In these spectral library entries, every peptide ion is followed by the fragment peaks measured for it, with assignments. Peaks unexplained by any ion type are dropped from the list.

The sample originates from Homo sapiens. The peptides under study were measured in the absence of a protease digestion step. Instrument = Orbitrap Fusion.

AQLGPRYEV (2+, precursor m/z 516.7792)
944.484,9% y8-NH3
915.476,23% b8
833.453,100% y7
720.368,63% y6
663.347,16% y5
313.188,7% b3
200.104,32% b2
183.077,12% b2-NH3
136.076,9% Y immonium
118.086,3% y1
86.096,58% L/I immonium
84.044,4% E-H2O immonium
Assignment confidence: firm

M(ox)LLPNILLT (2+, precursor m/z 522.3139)
924.558,42% b8
811.476,100% b7
794.453,6% b7-NH3
698.391,51% b6
585.307,11% b5
438.273,8% int. LLPN
374.211,30% b3
325.187,19% int. LPN
310.214,6% b3-CH4SO
261.127,13% b2
233.150,20% y2
233.132,9% a2
227.176,7% int. LL
215.139,7% y2-H2O
212.103,15% int. PN
199.180,8% int. LL-CO
197.128,3% b2-CH4SO
120.066,7% y1
86.096,93% L/I immonium
Assignment confidence: firm

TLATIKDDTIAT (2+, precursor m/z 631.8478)
1262.681,100% prec
1143.626,48% b11
1072.587,47% b10
1054.583,8% b10-H2O
1048.550,24% y10
977.522,5% y9
959.504,32% b9
941.496,9% b9-H2O
858.456,7% b8
763.379,4% y7
563.312,6% b11-H2O++
536.799,7% b10++
527.792,4% b10-H2O++
500.307,3% b5
482.296,4% b5-H2O
387.223,3% b4
369.214,6% b4-H2O
286.176,5% b3
215.139,16% b2
191.102,11% y2
187.144,22% a2
173.092,9% y2-H2O
120.065,9% y1
Assignment confidence: firm

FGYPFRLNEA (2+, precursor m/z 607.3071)
1213.606,100% prec
1124.554,6% b9
1066.533,5% y9
1009.512,6% y8
995.512,3% b8
846.448,47% y7
829.423,2% y7-NH3
828.442,1% y7-H2O
757.400,3% int. PFRLNE
749.395,4% y6
628.358,1% int. PFRLN
602.330,1% y5
401.231,1% int. PFR
368.161,3% b3
205.097,2% b2
136.076,18% Y immonium
120.081,7% F immonium
86.095,3% L/I immonium
Assignment confidence: firm

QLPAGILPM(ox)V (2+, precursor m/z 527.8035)
813.455,20% y8
693.431,71% b7
675.422,13% b7-H2O
580.347,66% b6
562.335,14% b6-H2O
475.259,65% y4
452.288,14% int. PAGIL
450.236,8% b5-NH3
362.175,100% y3
339.203,20% b3
311.208,19% a3
298.177,13% y3-CH4SO
265.121,10% y2
242.150,16% b2
226.119,26% int. PAG
224.140,9% b2-H2O
214.155,22% a2
201.123,8% y2-CH4SO
118.086,21% y1
101.071,8% a1
86.096,59% L/I immonium
84.044,8% Q-NH3 immonium
Assignment confidence: firm

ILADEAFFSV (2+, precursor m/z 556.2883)
1111.572,25% prec
998.481,4% y9
994.487,79% b9
980.476,4% y9-H2O
976.477,43% b9-H2O
907.456,95% b8
889.444,5% b8-H2O
885.399,13% y8
879.461,5% a8
867.391,9% y8-H2O
760.388,53% b7
732.395,5% a7
613.321,19% b6
570.293,5% y5
542.284,7% b5
499.256,7% y4
463.183,5% int. DEAF
429.198,7% int. LADE
413.241,4% b4
387.152,10% int. ADEA
352.187,20% y3
348.157,4% int. EAF
316.115,21% int. ADE
300.156,4% int. LAD
295.145,6% int. FF
267.150,4% int. FF-CO
245.077,10% int. DE
235.108,10% int. FS
227.176,18% b2
219.113,4% int. AF
207.113,5% int. FS-CO
205.119,100% y2
201.087,6% int. EA
199.181,23% a2
187.108,9% y2-H2O
187.072,6% int. AD
120.081,80% F immonium
118.086,42% y1
86.096,65% L/I immonium
Assignment confidence: firm